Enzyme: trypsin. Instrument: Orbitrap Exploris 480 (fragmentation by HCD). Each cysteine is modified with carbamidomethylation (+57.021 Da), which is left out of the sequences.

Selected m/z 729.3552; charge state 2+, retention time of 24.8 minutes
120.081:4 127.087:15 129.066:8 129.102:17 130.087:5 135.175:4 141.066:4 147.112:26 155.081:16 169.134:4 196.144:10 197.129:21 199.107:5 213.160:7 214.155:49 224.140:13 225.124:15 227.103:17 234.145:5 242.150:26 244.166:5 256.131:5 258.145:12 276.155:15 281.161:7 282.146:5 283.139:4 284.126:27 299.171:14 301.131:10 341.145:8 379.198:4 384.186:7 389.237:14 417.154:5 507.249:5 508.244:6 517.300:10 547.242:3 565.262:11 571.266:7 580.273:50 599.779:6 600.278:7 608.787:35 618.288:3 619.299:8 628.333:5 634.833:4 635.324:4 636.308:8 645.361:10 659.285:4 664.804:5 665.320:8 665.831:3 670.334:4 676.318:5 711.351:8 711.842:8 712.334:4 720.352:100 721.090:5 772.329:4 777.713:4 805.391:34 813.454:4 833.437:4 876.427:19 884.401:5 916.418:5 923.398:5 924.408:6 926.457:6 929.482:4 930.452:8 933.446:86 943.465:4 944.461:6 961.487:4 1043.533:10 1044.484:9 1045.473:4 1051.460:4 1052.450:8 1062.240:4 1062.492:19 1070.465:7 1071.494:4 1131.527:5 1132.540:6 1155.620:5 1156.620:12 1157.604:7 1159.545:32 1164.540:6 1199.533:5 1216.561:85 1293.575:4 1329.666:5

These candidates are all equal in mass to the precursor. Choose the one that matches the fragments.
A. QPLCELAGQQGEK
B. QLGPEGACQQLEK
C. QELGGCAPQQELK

(B)
b and y ions with a match: 4 for A, 17 for B and 7 for C.

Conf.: 0.99
What each peak is: 127.087: internal GP-CO, 129.066: internal GA, 129.102: y1-H2O+, 130.087: y1-NH3+, 147.112: y1+, 155.081: internal GP, 199.107: internal PE-CO, 214.155: a2+, 224.140: b2-H2O+, 225.124: b2-NH3+, 227.103: internal PE, 242.150: b2+, 258.145: y2-H2O+, 276.155: y2+, 281.161: b3-H2O+, 282.146: b3-NH3+, 284.126: internal GPE, 299.171: b3+, 341.145: internal GPEG, 379.198: b4-NH3+, 389.237: y3+, 417.154: internal CQQ, 507.249: b5-H2O+, 508.244: b5-NH3+, 517.300: y4+, 565.262: b6-NH3+, 571.266: y10-H2O++, 580.273: y10++, 599.779: y11-H2O++, 600.278: y11-NH3++, 608.787: y11++, 628.333: y5-NH3+, 635.324: b7-H2O+, 636.308: b7-NH3+, 645.361: y5+, 665.320: y12++, 720.352: precursor-H2O++, 805.391: y6+, 876.427: y7+, 916.418: y8-NH3+, 923.398: b9-H2O+, 933.446: y8+, 1044.484: y9-H2O+, 1045.473: y9-NH3+, 1051.460: b10-H2O+, 1052.450: b10-NH3+, 1062.492: y9+, 1159.545: y10+, 1164.540: b11-H2O+, 1199.533: y11-NH3+, 1216.561: y11+, 1293.575: b12-H2O+, 1329.666: y12+